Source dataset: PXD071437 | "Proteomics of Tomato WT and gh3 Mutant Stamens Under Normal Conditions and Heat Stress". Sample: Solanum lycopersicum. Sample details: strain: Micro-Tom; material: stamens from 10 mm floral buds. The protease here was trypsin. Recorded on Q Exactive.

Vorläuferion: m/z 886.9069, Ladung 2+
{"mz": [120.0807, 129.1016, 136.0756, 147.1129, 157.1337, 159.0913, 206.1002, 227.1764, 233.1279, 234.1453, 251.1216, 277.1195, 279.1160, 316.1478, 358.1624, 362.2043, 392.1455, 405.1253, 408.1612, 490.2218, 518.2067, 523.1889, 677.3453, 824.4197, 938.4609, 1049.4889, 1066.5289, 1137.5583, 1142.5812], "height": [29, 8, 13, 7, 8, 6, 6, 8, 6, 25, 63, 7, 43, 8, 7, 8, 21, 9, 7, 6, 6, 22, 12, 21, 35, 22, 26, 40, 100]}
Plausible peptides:
- MFEDLAQNFSDLQSK	fairly confident, 90%
Molecular formula: C77H117N19O27S; Calculated mass: 1771.8087 Da; Precursor error: -5.3 ppm; Share of listed intensity explained: 70%; Bonds covered: 11 of 14; Taxon: Solanum lycopersicum
Annotation:
120.0807 F immonium
129.1016 y1-H2O+
147.1129 y1+
234.1453 y2+
251.1216 a2+
277.1195 FE internal
279.1160 b2+
358.1624 EDL internal
362.2043 y3+
392.1455 FED internal
408.1612 b3+
523.1889 b4+
677.3453 y6+
824.4197 y7+
938.4609 y8+
1049.4889 y9-NH3+
1066.5289 y9+
1137.5583 y10+